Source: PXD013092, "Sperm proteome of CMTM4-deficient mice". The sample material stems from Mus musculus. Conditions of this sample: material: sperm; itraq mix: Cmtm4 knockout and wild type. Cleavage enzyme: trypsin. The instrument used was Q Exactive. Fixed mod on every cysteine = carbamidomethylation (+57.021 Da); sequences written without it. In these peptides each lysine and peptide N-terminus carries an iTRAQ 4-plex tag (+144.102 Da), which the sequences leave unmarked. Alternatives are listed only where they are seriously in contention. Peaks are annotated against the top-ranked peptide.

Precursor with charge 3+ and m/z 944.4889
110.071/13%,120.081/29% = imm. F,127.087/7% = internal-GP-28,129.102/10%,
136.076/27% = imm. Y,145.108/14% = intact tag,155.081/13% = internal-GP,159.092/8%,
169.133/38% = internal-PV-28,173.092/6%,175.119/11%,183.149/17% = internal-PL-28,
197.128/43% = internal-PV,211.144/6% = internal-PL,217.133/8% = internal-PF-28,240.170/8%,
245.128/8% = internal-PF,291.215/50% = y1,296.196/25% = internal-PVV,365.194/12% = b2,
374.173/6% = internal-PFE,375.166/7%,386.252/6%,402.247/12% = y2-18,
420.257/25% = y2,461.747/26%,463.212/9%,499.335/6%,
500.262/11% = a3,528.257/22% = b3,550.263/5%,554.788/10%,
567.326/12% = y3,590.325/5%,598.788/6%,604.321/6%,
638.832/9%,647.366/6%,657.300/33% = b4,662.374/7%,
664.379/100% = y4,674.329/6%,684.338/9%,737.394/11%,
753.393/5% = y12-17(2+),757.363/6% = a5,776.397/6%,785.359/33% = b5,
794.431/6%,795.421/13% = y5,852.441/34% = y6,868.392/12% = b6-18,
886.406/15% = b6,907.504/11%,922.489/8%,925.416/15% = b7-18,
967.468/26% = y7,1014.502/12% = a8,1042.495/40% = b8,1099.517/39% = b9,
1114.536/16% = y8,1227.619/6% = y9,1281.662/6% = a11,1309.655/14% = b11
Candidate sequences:
1) GYYEQTGVGPLPVVLFN(+0.98)GMPFEK [99%]
Modified residues: deamidation on N17
Precursor mass error: -1.6 ppm
Matched intensity: 78%
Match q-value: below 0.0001
Protein: UDP-glucose:glycoprotein glucosyltransferase 1 (Uggt1, Q6P5E4)
Location: 621-643
Order taken from the database: G1-Y2, G7-V8, P10-L11, P12-V14